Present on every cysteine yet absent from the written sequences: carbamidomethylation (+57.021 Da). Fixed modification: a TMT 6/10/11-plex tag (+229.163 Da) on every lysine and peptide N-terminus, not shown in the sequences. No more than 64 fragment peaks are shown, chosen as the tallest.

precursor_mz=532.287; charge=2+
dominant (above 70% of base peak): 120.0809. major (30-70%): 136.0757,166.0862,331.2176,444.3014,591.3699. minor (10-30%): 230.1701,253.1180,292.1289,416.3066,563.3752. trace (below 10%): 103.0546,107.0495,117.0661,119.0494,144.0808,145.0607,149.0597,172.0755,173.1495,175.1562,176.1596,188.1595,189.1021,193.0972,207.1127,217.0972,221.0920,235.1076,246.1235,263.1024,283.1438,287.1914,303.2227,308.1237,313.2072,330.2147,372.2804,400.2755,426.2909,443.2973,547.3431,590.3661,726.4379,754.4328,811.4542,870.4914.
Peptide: TLFYGSF - 0.99
PTMs: only the fixed ones; Molecular formula: C50[13C]4H75N8[15N]O13; Theoretical neutral mass: 1062.5589 Da; Intensity explained: 88%; Protein: Collagen alpha-1(XII) chain (COL12A1, Q99715); Protein positions: 2642-2648; Observed mass: 1062.559 Da; Specificity: one end was not made by the enzyme; Order taken from the database: none
Labelled peaks: 166.0862 is y1, 253.1180 is y2, 331.2176 is b1, 444.3014 is b2, 591.3699 is b3, 754.4328 is b4, 811.4542 is b5, 235.1076 is y2-H2O, 292.1289 is y3-H2O, 426.2909 is b2-H2O, 303.2227 is a1, 416.3066 is a2, 563.3752 is a3, 726.4379 is a4, 117.0661 is int GS-CO, 145.0607 is int GS, 193.0972 is int YG-CO, 221.0920 is int YG, 308.1237 is int YGS, 120.0809 is imm(F), 136.0757 is imm(Y), 230.1701 is whole tag

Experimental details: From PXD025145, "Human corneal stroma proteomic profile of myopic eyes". Sample source (organism): Homo sapiens. Conditions of this sample: run type: fraction series; material: corneal stroma tissue (surgical lenticule); clinical group: myopia; tmt channels: low myopia (3 pools) and high myopia (3 pools); fraction: fraction 14. The proteins underwent trypsin digestion. Data were collected with HCD fragmentation on Q Exactive.